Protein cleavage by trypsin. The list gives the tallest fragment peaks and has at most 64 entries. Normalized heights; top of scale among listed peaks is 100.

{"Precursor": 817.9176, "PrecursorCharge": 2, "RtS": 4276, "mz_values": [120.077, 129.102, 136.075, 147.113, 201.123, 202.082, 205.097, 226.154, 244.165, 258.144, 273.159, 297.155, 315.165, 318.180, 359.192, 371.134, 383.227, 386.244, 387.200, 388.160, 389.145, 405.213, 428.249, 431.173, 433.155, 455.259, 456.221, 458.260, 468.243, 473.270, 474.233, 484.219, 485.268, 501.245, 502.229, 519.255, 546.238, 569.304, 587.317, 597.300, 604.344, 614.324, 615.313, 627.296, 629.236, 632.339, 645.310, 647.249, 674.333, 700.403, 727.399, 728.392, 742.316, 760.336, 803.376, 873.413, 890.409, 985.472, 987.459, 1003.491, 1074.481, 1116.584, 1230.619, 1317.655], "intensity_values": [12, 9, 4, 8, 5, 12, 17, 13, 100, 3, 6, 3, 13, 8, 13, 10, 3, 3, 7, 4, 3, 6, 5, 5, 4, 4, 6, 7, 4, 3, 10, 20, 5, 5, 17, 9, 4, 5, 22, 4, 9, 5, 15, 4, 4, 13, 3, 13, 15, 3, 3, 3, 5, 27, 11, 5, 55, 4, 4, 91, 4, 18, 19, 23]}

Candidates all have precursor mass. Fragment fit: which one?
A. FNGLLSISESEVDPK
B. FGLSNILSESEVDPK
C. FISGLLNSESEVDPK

B fits best.

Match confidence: 99%
What each peak is: 129.10: y1-H2O, 147.11: y1, 201.12: int LS, 202.08: int SN, 205.10: b2, 226.15: y2-H2O, 244.17: y2, 258.14: int GLS, 297.16: int LSN-H2O, 315.17: int LSN, 318.18: b3, 359.19: y3, 387.20: b4-H2O, 405.21: b4, 428.25: int LSNI, 431.17: int SEVD, 433.16: int SESE, 458.26: y4, 501.25: b5-H2O, 502.23: b5-NH3, 519.26: b5, 604.34: a6, 614.32: b6-H2O, 615.31: b6-NH3, 632.34: b6, 674.33: y6, 728.39: b7-NH3, 803.38: y7, 890.41: y8, 1003.49: y9, 1116.58: y10, 1230.62: y11, 1317.66: y12